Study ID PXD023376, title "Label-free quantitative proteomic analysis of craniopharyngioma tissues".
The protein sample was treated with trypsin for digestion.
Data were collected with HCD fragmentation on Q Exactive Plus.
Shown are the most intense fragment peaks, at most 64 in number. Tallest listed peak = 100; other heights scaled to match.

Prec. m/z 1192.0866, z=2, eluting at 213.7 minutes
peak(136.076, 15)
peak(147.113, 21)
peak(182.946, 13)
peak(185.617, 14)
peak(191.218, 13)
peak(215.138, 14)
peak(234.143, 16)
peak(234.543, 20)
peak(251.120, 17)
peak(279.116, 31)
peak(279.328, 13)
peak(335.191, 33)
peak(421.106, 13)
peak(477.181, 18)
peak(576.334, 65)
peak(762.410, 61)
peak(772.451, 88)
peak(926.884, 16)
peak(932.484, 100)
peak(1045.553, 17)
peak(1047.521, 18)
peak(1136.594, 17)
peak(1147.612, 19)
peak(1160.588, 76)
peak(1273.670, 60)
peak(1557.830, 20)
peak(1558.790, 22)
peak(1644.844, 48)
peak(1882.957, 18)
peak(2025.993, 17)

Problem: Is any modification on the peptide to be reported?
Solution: Yes. To be listed: carbamidomethylation on C14.

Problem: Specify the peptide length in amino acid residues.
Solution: It has 22 residues.

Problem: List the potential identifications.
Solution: MFMSELSGNIIDIC[Carbamidomethyl]PVGALTSK
Match probability: 99%

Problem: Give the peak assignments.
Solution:
147.113  y1
234.143  y2
335.191  y3
576.334  y6
772.451  y8
932.484  y9
1045.553  y10
1160.588  y11
1273.670  y12
1557.830  y15
1644.844  y16
279.116  b2
251.120  a2
215.138  int. LT

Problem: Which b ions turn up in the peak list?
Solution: b2.